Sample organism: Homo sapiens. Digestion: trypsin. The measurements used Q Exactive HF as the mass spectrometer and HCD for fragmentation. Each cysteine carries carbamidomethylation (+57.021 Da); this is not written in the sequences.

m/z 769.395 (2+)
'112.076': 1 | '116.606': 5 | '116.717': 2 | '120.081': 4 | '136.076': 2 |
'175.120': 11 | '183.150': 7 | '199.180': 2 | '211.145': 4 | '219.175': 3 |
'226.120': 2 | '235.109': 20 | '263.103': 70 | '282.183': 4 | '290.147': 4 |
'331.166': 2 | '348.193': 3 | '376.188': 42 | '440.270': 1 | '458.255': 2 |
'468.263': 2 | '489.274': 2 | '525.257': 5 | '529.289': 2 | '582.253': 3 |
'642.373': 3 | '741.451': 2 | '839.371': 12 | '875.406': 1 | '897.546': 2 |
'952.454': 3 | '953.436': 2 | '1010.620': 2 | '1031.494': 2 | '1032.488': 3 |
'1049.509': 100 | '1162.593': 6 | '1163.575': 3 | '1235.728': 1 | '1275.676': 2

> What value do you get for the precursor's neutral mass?
First m/z − 1.00728, then × 2: 1536.775 Da.

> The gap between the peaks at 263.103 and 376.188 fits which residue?
Gap 113.085: leucine or isoleucine (L/I), residue mass 113.084.

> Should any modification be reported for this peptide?
No modification to report.

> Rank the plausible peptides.
DFLIPIAWYEDR
Confidence in the match: near certain
Other possibilities: none found

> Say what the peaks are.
{"y1": 175.120, "y2": 290.147, "y4": 582.253, "y6": 839.371, "y7": 952.454, "y8": 1049.509, "y8^2": 525.257, "y9": 1162.593, "y10": 1275.676, "b2": 263.103, "b3": 376.188, "b4": 489.274, "y8-18": 1031.494, "y8-17": 1032.488, "a2": 235.109, "a3": 348.193, "int IP-28": 183.150, "int IP": 211.145, "int PIA": 282.183, "int PIAW": 468.263, "immonium F": 120.081, "immonium Y": 136.076}

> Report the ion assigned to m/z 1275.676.
Peak at m/z 1275.676, assigned y10: the last 10 residues (LIPIAWYEDR), charge 1+.

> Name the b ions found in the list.
b2, b3 and b4.

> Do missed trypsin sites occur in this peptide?
Zero.